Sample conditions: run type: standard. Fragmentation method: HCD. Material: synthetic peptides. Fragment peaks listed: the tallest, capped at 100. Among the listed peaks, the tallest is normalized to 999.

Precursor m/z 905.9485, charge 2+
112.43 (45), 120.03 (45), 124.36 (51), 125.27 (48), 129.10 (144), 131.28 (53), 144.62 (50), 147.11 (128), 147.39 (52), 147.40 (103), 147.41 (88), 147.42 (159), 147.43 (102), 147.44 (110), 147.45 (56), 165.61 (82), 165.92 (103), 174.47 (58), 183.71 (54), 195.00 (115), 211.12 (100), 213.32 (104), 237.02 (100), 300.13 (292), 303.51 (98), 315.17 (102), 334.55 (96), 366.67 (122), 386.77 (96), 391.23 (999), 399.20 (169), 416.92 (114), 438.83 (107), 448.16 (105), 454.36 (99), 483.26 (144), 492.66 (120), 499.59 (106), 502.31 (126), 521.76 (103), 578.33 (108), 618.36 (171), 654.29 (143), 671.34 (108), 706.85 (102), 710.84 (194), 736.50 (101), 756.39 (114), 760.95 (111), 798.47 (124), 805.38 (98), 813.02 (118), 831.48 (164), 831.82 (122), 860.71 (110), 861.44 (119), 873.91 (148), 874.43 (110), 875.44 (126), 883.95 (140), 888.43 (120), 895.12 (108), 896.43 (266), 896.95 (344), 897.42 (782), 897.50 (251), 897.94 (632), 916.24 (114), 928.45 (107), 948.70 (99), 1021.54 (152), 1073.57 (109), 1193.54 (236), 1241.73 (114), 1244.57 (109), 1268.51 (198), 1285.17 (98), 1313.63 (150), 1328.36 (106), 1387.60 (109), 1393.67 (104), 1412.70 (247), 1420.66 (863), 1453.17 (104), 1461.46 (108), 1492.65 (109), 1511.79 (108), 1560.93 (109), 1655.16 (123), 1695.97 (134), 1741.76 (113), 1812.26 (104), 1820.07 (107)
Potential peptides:
  NGQVVC(+57.02)YTRDNLPFK (0.99)
Mods: carbamidomethylation on C6
Elemental formula: C79H123N23O24S
Monoisotopic mass: 1809.8832 Da
Error: -0.4 ppm
Bond coverage: 7 of 14
Observed mass: 1809.882 Da
Residues the ladder does not order: N1-Q3, C6-D10, P13-F14
Fragment matches: 129.10 y1-H2O | 147.11 y1 | 300.13 b3 | 391.23 y3 | 399.20 b4 | 618.36 y5 | 654.29 b11++ | 706.85 y11++ | 710.84 b12++ | 756.39 y12++ | 896.95 precursor-H2O++ | 1193.54 b10 | 1313.63 y10 | 1412.70 y11 | 1420.66 b12